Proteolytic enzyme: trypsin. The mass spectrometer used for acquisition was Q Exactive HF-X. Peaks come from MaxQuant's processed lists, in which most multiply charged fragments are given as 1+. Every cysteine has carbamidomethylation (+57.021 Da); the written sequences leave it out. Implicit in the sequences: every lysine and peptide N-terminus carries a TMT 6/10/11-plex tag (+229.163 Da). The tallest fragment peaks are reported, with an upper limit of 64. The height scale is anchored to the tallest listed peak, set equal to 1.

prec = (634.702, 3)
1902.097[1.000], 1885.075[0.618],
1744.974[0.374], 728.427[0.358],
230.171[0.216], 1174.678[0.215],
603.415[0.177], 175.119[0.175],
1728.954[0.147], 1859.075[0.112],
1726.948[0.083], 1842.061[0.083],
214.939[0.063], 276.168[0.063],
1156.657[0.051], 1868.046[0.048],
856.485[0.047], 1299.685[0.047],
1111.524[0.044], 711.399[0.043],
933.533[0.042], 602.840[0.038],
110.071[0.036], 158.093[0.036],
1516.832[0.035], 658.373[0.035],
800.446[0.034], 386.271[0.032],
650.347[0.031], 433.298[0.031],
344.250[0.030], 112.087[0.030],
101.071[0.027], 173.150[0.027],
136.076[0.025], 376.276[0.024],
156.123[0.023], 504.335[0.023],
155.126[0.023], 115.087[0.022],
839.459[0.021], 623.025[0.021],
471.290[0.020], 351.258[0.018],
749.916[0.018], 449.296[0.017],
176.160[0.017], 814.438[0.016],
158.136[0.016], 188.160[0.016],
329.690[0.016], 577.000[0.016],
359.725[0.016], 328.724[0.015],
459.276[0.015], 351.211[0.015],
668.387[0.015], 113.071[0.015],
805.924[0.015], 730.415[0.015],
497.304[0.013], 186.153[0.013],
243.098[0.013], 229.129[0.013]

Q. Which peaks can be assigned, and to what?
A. 175.12: y1 +R | 603.42: y3 +KA | 359.73: y4++ +D | 933.53: y6 +TN | 1174.68: y8 +QL | 1516.83: y11 +QVD | 386.27: b1 +R | 728.43: b4 +QVD | 856.49: b5 +Q | 1299.69: b9 | 650.35: b9++ | 158.09: y1-NH3 | 229.13: y2-NH3 | 351.21: y4-NH3++ | 1156.66: y8-H2O | 749.92: y11-H2O++ | 497.30: b2-NH3 | 711.40: b4-NH3 | 839.46: b5-NH3 | 1902.10: p | 658.37: int. NDKA | 101.07: immonium Q | 112.09: immonium R-NH3 | 230.17: tag ion

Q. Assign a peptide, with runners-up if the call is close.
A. RQVDQLTNDKAR
Confidence: 99%

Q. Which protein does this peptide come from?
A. Vimentin (VIM, P08670), residues 159 to 170.

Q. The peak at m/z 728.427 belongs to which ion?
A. What appears at m/z 728.427 is b4, namely the first 4 residues (RQVD), charge 1+.

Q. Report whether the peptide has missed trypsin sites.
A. The sequence shows 2: after R1 and K10.